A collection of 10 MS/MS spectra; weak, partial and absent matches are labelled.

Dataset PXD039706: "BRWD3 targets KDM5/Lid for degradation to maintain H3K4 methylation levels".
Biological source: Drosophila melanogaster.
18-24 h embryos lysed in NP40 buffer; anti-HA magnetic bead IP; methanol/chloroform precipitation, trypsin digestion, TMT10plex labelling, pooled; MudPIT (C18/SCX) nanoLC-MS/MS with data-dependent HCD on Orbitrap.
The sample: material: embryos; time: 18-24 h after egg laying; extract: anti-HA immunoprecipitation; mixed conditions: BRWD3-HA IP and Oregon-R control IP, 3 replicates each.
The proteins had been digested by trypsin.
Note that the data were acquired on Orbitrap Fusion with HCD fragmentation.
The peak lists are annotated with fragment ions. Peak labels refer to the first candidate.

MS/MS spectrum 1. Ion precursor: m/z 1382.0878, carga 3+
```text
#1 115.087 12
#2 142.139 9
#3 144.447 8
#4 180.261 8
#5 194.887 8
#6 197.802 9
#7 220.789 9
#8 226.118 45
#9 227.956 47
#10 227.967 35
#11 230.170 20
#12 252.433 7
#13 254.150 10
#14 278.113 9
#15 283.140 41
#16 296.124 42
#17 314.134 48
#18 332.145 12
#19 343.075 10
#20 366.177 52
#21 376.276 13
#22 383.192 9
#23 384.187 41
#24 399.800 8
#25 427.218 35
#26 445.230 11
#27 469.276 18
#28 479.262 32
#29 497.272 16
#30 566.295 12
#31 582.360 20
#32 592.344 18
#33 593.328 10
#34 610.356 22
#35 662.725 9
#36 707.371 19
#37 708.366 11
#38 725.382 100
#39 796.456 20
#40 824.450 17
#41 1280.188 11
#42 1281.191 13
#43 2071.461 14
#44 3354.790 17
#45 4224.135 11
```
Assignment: none found

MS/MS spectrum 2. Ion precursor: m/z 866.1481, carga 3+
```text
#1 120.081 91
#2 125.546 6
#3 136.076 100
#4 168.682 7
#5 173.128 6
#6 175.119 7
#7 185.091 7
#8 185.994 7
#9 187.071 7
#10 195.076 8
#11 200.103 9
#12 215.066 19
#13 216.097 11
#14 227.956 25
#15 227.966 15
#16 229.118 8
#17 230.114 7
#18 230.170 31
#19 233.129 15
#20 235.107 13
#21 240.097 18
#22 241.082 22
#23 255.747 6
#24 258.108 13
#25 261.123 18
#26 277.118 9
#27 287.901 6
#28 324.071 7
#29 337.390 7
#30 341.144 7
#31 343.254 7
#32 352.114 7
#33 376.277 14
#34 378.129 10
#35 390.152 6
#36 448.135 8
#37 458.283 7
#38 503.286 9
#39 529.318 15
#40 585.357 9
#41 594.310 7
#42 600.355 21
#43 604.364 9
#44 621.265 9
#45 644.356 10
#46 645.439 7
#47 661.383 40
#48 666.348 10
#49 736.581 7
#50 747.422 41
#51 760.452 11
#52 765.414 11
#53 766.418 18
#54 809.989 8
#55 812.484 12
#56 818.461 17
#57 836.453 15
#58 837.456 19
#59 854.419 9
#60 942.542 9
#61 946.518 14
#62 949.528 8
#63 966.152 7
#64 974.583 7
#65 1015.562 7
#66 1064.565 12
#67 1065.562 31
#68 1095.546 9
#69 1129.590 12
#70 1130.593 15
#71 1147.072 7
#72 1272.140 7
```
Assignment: no peptide assigned

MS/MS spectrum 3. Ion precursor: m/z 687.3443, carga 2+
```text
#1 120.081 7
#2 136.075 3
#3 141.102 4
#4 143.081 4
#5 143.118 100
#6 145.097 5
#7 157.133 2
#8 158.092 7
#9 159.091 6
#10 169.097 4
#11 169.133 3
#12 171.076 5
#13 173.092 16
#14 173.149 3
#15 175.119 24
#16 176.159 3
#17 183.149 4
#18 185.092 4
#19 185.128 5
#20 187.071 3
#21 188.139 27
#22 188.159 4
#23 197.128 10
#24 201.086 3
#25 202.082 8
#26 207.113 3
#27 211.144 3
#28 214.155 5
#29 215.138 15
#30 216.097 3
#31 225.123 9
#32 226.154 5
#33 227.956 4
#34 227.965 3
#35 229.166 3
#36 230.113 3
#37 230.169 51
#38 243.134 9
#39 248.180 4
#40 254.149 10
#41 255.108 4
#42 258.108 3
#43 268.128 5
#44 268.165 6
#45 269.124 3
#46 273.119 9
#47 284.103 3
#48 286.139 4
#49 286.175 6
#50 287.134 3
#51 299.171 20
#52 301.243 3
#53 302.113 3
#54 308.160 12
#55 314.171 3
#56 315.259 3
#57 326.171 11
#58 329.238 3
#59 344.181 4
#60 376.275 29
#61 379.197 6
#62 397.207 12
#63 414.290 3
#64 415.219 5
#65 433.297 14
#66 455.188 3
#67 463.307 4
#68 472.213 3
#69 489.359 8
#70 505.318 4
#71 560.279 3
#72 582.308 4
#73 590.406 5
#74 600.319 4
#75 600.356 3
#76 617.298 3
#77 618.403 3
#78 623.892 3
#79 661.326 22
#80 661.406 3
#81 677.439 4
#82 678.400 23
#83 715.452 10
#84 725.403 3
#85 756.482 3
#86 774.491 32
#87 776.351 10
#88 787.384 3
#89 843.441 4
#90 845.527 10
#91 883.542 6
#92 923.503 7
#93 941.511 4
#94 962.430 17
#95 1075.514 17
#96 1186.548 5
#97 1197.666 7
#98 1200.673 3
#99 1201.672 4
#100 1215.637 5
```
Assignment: no confident match

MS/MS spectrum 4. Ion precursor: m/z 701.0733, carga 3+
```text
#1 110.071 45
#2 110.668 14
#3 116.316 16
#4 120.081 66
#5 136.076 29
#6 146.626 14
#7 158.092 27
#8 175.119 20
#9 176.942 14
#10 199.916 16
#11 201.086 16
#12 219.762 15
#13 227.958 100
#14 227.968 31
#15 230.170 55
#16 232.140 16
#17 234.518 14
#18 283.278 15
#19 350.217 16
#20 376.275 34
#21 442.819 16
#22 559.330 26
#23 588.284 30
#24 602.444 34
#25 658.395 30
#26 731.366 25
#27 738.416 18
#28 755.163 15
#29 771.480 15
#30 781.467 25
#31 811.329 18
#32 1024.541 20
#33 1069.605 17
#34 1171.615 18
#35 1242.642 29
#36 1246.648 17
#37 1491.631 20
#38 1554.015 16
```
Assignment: unassigned

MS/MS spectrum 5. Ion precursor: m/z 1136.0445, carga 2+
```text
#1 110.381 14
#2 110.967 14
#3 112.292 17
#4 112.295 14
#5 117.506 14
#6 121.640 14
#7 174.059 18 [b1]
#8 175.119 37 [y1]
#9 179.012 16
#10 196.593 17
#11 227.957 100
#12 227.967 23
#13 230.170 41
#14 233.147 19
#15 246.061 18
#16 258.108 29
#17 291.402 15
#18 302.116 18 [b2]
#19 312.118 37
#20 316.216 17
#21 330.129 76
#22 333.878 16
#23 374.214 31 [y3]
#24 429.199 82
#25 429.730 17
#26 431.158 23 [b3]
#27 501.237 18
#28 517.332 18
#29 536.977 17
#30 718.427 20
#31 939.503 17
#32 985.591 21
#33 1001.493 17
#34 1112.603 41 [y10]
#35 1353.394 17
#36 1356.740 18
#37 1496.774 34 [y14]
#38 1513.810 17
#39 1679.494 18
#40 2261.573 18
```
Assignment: (ac)-MQEAGESPVGMPLSQEAIAQR, probability 70%

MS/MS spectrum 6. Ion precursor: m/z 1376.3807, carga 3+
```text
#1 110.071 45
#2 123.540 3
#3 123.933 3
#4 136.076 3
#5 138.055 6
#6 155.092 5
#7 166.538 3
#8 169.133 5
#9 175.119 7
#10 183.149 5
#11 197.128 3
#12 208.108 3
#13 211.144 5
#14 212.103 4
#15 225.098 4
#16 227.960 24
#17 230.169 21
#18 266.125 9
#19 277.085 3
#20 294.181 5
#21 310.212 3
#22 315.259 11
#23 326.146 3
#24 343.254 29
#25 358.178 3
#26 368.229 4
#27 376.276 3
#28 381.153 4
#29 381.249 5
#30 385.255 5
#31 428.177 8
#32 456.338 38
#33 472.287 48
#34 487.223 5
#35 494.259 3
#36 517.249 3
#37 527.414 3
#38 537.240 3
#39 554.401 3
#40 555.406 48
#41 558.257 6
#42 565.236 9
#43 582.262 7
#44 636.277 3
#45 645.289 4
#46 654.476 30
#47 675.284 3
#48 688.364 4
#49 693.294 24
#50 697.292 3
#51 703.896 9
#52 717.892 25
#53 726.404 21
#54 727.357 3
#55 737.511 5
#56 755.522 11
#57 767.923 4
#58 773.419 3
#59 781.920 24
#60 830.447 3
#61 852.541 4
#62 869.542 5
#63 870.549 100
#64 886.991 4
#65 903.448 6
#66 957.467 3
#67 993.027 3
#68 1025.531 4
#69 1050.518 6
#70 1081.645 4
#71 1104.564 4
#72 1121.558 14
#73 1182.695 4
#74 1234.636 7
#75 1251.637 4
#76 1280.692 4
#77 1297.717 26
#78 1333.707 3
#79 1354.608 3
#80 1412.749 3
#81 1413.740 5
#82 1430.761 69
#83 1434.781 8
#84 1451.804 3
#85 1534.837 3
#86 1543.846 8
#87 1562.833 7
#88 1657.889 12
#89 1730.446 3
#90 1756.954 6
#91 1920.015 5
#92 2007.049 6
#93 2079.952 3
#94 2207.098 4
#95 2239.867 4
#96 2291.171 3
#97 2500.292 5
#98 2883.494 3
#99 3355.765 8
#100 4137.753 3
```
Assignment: no reliable match

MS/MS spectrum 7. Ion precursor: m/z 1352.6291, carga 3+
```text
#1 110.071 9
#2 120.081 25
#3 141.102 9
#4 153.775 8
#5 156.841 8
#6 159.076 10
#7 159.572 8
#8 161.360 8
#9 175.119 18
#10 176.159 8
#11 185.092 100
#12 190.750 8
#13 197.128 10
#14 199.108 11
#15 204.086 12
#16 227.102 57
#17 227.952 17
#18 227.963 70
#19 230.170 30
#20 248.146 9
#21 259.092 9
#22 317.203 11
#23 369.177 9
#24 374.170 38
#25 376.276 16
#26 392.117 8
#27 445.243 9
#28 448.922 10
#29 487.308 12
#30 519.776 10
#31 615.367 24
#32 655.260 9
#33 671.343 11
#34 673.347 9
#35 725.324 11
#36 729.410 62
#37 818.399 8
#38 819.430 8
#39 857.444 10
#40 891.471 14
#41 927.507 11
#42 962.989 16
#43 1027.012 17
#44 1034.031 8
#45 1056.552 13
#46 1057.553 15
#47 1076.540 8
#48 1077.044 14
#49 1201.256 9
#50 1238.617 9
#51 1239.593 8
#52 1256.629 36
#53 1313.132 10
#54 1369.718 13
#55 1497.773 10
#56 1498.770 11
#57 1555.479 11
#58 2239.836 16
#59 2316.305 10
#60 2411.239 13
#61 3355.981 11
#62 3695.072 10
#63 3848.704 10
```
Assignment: not identified

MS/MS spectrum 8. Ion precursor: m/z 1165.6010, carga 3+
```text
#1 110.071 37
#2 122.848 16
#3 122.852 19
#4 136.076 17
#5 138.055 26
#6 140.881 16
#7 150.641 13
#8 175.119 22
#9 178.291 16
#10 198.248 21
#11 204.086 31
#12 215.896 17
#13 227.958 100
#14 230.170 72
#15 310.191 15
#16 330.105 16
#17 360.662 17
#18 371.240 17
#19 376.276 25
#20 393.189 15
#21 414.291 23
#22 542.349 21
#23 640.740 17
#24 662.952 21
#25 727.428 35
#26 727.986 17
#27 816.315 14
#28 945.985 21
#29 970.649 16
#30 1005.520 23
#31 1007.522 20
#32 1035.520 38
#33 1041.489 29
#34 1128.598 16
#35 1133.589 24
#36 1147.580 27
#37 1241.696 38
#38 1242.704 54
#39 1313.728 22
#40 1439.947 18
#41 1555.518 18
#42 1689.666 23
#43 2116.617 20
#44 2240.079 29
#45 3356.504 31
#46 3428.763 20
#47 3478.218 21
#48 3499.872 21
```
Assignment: no reliable match

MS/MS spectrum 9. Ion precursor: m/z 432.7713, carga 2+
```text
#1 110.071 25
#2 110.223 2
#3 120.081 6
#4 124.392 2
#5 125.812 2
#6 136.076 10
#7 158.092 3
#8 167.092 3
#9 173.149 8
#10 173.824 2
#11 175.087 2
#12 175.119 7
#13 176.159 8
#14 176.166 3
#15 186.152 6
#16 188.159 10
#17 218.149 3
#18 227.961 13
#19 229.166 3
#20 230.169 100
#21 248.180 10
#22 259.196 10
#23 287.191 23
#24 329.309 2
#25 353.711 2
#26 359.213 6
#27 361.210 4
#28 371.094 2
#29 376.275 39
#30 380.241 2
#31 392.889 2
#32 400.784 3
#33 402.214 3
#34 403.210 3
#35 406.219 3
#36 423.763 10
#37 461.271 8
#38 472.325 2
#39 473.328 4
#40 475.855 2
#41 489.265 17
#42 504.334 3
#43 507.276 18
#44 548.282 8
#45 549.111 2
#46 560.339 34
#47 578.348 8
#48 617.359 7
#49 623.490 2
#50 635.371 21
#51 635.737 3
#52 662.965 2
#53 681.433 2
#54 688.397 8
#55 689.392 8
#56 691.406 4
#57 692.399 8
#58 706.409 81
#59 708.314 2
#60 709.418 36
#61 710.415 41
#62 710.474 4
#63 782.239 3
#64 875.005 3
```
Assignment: unassigned

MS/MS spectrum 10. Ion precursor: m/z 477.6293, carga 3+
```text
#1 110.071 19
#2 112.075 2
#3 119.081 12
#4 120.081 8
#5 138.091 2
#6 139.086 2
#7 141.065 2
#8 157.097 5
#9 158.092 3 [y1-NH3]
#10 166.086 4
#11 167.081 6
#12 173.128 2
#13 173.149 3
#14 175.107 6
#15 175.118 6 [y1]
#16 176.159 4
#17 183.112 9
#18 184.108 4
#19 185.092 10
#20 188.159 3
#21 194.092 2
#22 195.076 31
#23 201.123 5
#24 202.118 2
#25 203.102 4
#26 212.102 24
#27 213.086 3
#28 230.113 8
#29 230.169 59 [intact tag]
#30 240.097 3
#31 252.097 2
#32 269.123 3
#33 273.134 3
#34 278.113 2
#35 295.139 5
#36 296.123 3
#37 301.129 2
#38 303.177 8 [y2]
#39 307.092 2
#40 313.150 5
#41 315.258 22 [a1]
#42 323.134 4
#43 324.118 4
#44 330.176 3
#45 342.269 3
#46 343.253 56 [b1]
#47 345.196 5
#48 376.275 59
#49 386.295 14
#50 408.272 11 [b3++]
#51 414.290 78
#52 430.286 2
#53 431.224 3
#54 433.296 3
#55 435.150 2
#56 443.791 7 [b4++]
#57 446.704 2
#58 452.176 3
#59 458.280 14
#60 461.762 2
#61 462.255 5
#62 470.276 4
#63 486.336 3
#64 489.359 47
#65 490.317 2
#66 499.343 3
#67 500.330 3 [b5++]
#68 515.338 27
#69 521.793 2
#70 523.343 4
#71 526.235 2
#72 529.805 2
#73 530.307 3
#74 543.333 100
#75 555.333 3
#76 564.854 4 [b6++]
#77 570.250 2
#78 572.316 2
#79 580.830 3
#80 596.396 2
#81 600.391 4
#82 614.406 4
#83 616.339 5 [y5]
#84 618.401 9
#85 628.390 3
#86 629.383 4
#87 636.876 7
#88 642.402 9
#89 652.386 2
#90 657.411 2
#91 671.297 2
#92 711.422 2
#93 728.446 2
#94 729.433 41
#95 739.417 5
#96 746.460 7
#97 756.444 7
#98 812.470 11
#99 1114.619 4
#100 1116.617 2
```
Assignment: (tmt)-LK(tmt)DAIEQR, probability 55%; or (tmt)-LDK(tmt)AIEQR, probability 5%
The peaks leave doubt about the order of one residue pair.